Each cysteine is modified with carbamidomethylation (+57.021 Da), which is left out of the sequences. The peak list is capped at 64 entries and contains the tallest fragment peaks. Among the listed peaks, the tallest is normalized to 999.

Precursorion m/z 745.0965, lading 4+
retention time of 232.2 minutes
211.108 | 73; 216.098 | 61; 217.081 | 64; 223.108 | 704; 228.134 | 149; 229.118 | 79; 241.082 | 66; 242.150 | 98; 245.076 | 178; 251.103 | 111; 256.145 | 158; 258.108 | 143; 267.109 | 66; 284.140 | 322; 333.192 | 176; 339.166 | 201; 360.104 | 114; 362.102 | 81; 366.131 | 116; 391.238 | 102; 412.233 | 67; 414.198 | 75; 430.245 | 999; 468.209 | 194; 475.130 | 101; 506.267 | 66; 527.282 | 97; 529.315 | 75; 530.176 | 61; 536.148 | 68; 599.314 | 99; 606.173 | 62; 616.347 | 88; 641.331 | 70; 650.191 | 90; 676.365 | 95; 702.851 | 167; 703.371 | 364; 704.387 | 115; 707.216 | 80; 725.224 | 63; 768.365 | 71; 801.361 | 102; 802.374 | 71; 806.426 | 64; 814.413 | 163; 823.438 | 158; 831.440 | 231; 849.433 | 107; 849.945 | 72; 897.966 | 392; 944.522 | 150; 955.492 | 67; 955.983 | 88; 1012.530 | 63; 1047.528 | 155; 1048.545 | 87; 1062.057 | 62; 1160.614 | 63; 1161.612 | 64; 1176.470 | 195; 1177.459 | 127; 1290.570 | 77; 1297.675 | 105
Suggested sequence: SYDEDDMVLDPSLAEHLSHFGIDMLK
Estimated confidence: confident, 99%
Modifications: none
Formula: C130H197N31O45S2
Calculated monoisotopic mass: 2976.3521 Da
Precursor error: +1.6 ppm
Bond coverage: 12 of 25
Protein: Ubiquitin carboxyl-terminal hydrolase 5 (USP5, P45974)
Position in protein: 260-285
Organism: Homo sapiens
Measured neutral mass: 2976.357 Da
Marked peaks: 223.108 a2, 251.103 b2, 360.104 int. DED, 362.102 int. DDM, 366.131 b3, 391.238 y3, 475.130 int. DEDD, 506.267 y4, 676.365 y6, 707.216 b6-H2O, 725.224 b6, 823.438 y7, 849.433 y15++, 897.966 y16++, 1047.528 y9, 1160.614 y10, 1161.612 y10 isotope, 1297.675 y11

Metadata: The sample is from Homo sapiens. The sample: material: colon mucosa biopsy (sigmoid); clinical group: ulcerative colitis (non-inflamed tissue); method: nanoLC C18, Q Exactive Plus, positive DDA, label-free. Precursor fragmentation: HCD.